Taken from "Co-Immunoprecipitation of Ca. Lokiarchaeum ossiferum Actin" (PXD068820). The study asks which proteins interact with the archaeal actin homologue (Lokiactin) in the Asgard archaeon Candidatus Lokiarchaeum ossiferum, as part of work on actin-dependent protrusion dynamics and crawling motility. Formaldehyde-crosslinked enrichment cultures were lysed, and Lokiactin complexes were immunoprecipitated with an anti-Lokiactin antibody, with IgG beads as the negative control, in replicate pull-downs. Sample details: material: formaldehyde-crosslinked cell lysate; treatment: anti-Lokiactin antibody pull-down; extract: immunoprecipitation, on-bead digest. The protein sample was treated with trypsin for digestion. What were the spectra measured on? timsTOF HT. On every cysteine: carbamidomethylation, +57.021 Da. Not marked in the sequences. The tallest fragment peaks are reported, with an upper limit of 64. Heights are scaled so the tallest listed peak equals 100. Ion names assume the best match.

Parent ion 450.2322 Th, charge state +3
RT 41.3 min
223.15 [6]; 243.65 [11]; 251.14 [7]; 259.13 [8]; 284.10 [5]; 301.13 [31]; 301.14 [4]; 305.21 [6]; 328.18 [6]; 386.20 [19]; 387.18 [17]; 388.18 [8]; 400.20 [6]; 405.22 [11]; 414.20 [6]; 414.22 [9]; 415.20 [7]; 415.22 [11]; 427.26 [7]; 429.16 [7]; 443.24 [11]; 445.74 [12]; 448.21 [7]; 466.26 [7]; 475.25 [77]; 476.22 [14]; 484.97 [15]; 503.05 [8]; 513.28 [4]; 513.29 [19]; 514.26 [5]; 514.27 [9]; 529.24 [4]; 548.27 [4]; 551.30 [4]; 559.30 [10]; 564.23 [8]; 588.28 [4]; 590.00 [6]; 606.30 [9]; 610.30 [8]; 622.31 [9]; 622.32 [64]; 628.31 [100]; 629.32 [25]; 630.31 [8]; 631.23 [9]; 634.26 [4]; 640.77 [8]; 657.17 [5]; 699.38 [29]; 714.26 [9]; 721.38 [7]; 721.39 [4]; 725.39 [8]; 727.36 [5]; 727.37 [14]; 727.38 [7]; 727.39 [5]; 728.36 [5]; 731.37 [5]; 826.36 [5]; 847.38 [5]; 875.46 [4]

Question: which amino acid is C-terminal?
The residue is lysine (K).

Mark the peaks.
- y4, 475.25
- y5 +F, 622.32
- y6 +V, 721.39
- b2 +YH, 301.13
- b3 +I, 414.22
- b4 +V, 513.28
- b5 +D, 628.31
- b6 +V, 727.38
- y2-17, 259.13
- y3-18, 386.20
- y3-17, 387.18
- b5-18, 610.30
- a6, 699.38
- internal FAQE, 476.22

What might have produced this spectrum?
- YHIVDVFAQEK, 0.99

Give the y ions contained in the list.
y4, y5 and y6.